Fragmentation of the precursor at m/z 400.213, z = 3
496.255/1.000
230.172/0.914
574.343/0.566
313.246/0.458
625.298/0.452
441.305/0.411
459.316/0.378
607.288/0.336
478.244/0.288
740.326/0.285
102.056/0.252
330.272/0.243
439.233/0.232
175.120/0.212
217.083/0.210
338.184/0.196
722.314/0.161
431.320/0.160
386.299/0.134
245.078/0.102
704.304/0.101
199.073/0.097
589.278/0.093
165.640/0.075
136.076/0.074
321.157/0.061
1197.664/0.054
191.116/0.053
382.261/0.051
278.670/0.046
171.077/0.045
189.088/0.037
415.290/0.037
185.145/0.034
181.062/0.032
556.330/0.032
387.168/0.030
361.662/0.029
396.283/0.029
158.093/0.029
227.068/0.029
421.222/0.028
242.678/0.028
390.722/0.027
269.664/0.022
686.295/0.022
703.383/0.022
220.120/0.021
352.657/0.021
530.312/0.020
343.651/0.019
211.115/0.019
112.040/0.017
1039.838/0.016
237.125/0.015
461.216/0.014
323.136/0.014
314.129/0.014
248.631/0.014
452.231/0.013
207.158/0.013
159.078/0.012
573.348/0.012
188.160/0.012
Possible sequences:
#1 K(+229.16)TDEGTYR | 95%
Modifications: a TMT 6/10/11-plex tag on K1 | Chemical formula: C48[13C]4H84N13[15N]O18 | Intensity explained: 82% | Bond coverage: 6 of 7 | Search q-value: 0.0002 | Source protein: Neural cell adhesion molecule 1 (Ncam1, P13595) | Residues: 181-188
Ions assigned: y1 (175.120), y2 (338.184), y3 (439.233), y3(2+) (220.120), y4 (496.255), y4(2+) (248.631), y5 (625.298), y6 (740.326), b2 (459.316), b3 (574.343), b4 (703.383), y1-NH3 (158.093), y2-NH3 (321.157), y3-H2O (421.222), y3-H2O(2+) (211.115), y4-H2O (478.244), y5-H2O (607.288), y6-H2O (722.314), y6-H2O(2+) (361.662), b2-H2O (441.305), b3-H2O (556.330), b3-H2O(2+) (278.670), a1 (330.272), a2 (431.320), internal GT (159.078), internal TD-CO (189.088), internal TD-H2O (199.073), internal TD (217.083), internal DE-H2O (227.068), internal DE (245.078), immonium E (102.056), immonium Y (136.076), whole tag (230.172)

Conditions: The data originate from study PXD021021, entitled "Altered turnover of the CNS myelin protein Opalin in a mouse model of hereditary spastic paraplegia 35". Sampled organism(s): Mus musculus. Recorded for this sample: material: brain myelin; mixed conditions: wild type and FA2H knockout at 6, 13 and 17 months. The enzyme used for digestion was trypsin. Instrument = LTQ Orbitrap Velos. Charge deconvolution was applied to those fragments whose charge was readable.